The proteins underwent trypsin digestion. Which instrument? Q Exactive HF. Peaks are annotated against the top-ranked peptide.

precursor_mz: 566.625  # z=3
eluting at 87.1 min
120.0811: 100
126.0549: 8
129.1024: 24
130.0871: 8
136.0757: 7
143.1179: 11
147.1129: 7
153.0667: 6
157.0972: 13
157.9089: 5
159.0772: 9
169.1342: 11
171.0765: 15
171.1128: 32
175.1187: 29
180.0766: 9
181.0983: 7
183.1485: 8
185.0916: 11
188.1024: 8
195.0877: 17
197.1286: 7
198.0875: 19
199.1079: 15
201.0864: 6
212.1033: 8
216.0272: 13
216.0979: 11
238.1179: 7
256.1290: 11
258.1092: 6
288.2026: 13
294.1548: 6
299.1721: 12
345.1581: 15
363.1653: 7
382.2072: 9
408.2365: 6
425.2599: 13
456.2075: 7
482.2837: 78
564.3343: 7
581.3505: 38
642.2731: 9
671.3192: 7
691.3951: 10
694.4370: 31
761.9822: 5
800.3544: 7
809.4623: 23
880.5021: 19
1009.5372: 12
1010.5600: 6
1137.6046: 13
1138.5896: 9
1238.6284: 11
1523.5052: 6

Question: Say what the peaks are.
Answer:
175.1187 y1 +R
288.2026 y2 +L
425.2599 y3 +H
482.2837 y4 +G
581.3505 y5 +V
694.4370 y6 +L
809.4623 y7 +D
880.5021 y8 +A
1009.5372 y9 +E
1137.6046 y11 +GA
216.0979 b2 +QS
363.1653 b3 +F
408.2365 y3-NH3
198.0875 b2-H2O
345.1581 b3-H2O
671.3192 b7-H2O
800.3544 b8-H2O
188.1024 a2
129.1024 int(VG-CO)
157.0972 int(VG)
159.0772 int(TG)
171.1128 int(PT-CO)
181.0983 int(PT-H2O)
195.0877 int(GH)
199.1079 int(PT)
201.0864 int(AE)
238.1179 int(PTG-H2O)
256.1290 int(PTG)
258.1092 int(GAE)
294.1548 int(VGH)
456.2075 int(PTGAE)
120.0811 imm F

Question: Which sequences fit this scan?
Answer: QSFPTGAEADLVGHLR (99%)

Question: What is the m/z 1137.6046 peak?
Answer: m/z 1137.6046 is identified as y11, representing the last 11 residues (GAEADLVGHLR), charge 1+.

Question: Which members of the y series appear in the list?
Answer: y1, y2, y3, y4, y5, y6, y7, y8, y9 and y11.

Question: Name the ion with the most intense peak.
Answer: Peak m/z 120.0811 -> imm F: the immonium ion of phenylalanine.